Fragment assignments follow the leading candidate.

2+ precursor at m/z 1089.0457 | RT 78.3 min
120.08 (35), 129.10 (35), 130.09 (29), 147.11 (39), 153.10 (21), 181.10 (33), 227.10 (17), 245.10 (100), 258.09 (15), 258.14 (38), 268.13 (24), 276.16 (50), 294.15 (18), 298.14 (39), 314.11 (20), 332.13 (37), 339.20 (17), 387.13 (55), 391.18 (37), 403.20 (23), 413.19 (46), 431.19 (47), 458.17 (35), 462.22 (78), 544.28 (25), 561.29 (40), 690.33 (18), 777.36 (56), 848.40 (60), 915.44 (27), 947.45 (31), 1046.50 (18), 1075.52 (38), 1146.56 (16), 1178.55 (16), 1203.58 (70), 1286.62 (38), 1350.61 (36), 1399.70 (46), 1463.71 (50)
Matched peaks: 129.10 -> y1-H2O, 130.09 -> y1-NH3, 147.11 -> y1, 153.10 -> b2-H2O, 245.10 -> int(PM[Oxidation]), 258.14 -> y2-H2O, 276.16 -> y2, 314.11 -> int(PM[Oxidation]S-H2O), 332.13 -> int(PM[Oxidation]S), 391.18 -> y3, 431.19 -> int(PM[Oxidation]SV), 462.22 -> y4, 544.28 -> int(PM[Oxidation]SVL), 561.29 -> y5, 690.33 -> y6, 777.36 -> y7, 848.40 -> y8, 915.44 -> y18-CH4SO++, 947.45 -> y18++, 1075.52 -> y10, 1146.56 -> y11, 1203.58 -> y12, 1286.62 -> y13-CH4SO, 1350.61 -> y13, 1399.70 -> y14-CH4SO, 1463.71 -> y14
Shortlist:
1. LGIPM[Oxidation]SVLM[Oxidation]GANIASEVADEK (firm)
Mods: oxidation on M5 and oxidation on M9
Error: +0.6 ppm
Share of listed intensity explained: 73%
Measured neutral mass: 2176.077 Da

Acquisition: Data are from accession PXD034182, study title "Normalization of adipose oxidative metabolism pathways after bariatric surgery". Organism: Homo sapiens. Label-free proteomics of human abdominal subcutaneous and visceral adipose tissue from people with severe obesity undergoing bariatric surgery, follow-up subcutaneous samples 6 months after surgery, and tissue from nonobese controls. The aim is to characterise obesity- and surgery-related changes in adipose mitochondrial and oxidative metabolism pathways. Digestion was done with trypsin. Which instrument and fragmentation? Q Exactive HF and HCD.